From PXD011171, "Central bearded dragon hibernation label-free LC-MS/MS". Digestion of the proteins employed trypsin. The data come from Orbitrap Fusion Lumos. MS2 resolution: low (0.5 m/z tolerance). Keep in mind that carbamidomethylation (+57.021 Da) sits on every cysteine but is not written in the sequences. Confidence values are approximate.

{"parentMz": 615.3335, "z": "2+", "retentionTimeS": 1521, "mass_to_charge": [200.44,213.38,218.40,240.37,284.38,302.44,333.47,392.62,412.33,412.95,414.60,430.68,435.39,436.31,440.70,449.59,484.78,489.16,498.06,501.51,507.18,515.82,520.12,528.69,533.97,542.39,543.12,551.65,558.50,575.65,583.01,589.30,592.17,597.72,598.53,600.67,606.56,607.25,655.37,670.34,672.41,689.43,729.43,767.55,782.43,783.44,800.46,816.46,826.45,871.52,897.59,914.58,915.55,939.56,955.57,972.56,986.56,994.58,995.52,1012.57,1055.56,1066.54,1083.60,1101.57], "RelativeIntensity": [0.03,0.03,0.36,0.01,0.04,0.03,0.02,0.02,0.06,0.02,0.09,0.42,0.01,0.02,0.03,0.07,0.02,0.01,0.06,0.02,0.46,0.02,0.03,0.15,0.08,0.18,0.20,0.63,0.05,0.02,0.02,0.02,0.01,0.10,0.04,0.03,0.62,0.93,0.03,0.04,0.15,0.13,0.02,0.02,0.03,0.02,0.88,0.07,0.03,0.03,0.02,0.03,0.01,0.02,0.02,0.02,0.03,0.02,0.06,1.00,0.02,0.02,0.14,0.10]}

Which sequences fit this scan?
GSIRSGNKPDAK (99%)

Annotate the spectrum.
b(10) (1012.57), precursor-17^2+ (607.25), b(8) (800.46), precursor-18^2+ (606.56), y(2) (218.40), b(11)^2+ (542.39), y(6) or b(7) (672.41), b(11) (1083.60), y(8) (816.46), b(10)-17 (995.52), y(4)-18 (412.33), b(8)-18 (782.43), y(9)-17 (955.57), b(9) (897.59), y(7) (729.43), b(10)-18 (994.58), b(11)-17 (1066.54)

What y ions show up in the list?
y2, y7 and y8.

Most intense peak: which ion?
m/z 1012.57 represents b(10), namely the first 10 residues (GSIRSGNKPD), charge 1+.

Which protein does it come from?
Cell cycle exit and neuronal differentiation protein 1 (CEND1, A0ABM5F8I4), residues 5 to 16.